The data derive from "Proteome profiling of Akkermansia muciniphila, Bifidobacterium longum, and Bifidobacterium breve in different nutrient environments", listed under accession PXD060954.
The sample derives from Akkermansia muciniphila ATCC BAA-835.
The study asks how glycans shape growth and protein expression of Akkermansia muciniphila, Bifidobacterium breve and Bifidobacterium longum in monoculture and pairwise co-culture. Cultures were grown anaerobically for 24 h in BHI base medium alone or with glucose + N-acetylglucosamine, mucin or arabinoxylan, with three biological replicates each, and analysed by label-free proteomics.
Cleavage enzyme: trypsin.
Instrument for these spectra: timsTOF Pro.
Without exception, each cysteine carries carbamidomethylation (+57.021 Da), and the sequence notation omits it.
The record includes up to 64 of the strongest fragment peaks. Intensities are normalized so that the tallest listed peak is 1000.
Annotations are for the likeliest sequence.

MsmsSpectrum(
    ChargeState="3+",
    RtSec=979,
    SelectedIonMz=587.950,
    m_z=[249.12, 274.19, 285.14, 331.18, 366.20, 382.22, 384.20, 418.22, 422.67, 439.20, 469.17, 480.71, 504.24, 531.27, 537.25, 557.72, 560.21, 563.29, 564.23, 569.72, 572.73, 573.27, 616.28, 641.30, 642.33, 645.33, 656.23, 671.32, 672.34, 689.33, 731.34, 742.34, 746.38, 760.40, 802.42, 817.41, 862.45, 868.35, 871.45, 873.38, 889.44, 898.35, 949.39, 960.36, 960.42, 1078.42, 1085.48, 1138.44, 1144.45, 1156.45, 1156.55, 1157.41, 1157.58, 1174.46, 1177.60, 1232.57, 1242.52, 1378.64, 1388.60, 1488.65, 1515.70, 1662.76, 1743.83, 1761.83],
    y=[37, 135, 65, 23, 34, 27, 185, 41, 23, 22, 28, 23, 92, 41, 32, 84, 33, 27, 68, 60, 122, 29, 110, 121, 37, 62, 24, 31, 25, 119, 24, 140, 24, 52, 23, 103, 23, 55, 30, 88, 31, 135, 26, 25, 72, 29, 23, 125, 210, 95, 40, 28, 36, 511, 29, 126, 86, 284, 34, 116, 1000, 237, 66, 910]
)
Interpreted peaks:
274.19,y2 +VR
504.24,y4 +DD
641.30,y5 +H
742.34,y6 +T
873.38,y7 +M
960.42,y8 +S
480.71,y8^2
537.25,y9^2 +I
616.28,y11^2 +GT
1378.64,y12 +F
1515.70,y13 +H
1662.76,y14 +F
384.20,b3 +VFH
531.27,b4 +F
802.42,b7 +GTI
889.44,b8 +S
1488.65,b13
1156.55,y10-H2O
366.20,b3-H2O
671.32,b6-H2O
871.45,b8-H2O
1761.83,p
285.14,int. FH
469.17,int. THDD
First choice: VFHFGTISMTHDDVR
Probability correct: 0.99
Calculated mass: 1760.8304 Da
Intensity explained: 59%
Bond coverage: 11 of 14
Neutral mass: 1760.828 Da
Residues the ladder does not order: G5-T6, V14-R15